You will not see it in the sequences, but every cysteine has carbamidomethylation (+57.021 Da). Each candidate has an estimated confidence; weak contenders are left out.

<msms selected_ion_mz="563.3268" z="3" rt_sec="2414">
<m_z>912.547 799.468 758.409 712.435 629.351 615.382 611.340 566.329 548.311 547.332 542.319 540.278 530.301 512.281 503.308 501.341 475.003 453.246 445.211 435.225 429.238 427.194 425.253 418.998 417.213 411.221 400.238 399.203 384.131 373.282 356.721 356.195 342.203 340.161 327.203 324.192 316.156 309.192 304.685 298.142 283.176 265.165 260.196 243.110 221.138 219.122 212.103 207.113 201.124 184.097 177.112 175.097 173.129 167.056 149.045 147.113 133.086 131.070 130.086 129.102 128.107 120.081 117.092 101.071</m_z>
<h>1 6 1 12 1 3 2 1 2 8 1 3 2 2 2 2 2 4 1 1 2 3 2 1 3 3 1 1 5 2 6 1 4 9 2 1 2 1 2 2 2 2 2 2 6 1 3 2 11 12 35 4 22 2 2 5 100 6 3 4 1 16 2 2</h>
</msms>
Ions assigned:
147.113: y1 +K
260.196: y2 +L
373.282: y3 +I
501.341: y4 +Q
615.382: y5 +N
712.435: y6 +P
356.721: y6²⁺
799.468: y7 +S
400.238: y7²⁺
912.547: y8 +L
201.124: b2 +TV
542.319: b4 +LK[Succinyl]
629.351: b5 +S
129.102: y1-H2O
130.086: y1-NH3
611.340: b5-H2O
758.409: b6-H2O
173.129: a2
340.161: internal PNQ
356.195: internal NQI
411.221: internal LK[Succinyl]S-H2O
427.194: internal SPNQ
429.238: internal LK[Succinyl]S
435.225: internal SFLS
453.246: internal PNQI
566.329: internal PNQIL
101.071: imm Q
120.081: imm F
Matches:
  TVLK[Succinyl]SFLSPNQILK [firm, 98%]
Theoretical neutral mass: 1686.9556 Da | Precursor error: +1.7 ppm | Matched intensity: 36% | Bond coverage: 11 of 13 | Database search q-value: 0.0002 | Protein match: ATP synthase peripheral stalk subunit OSCP, mitochondrial (Atp5po, Q9DB20) | Position in protein: 159-172 | Protein's organism: Mus musculus

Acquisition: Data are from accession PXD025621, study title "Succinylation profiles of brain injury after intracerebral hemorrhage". Sampled organism(s): Mus musculus. Experimental condition: strain: C57BL/6; material: brain tissue; treatment: sham (saline injection); time: 3 days after surgery; extract: succinyllysine-enriched peptides. The enzyme used for digestion was trypsin. Acquired on Q Exactive HF with HCD.